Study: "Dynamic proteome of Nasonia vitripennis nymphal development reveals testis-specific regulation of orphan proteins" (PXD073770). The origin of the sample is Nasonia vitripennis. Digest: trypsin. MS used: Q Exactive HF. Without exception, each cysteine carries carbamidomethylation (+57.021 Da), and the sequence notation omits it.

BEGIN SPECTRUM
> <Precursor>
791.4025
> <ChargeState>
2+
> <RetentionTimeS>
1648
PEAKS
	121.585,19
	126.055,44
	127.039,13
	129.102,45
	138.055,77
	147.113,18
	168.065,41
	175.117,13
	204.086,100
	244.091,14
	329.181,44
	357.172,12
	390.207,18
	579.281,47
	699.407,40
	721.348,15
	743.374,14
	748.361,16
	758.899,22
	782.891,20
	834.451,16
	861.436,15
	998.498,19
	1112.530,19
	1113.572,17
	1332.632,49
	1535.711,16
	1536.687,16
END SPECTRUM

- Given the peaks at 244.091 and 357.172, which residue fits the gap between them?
  For a gap of 113.081, the match is leucine or isoleucine (L/I), with residue mass 113.084.

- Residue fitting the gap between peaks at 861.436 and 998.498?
  A gap of 137.062 fits histidine (H), residue mass 137.059.

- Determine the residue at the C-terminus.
  Lysine (K)

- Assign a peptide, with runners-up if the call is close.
  1. GGEILNHIQNSSNAK - almost certain

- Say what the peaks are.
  [(129.102, "y1-H2O"), (147.113, "y1"), (244.091, "b3"), (329.181, "a4"), (357.172, "b4"), (748.361, "y7"), (782.891, "p-NH3++"), (834.451, "b8"), (861.436, "y8"), (998.498, "y9"), (1112.530, "y10")]

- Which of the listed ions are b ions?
  b3, b4 and b8.

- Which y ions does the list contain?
  y1, y7, y8, y9 and y10.

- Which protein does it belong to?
  Tudor domain-containing protein (A0A7M7PYA6), residues 141 to 155; it is shared, with other genes numbering 1.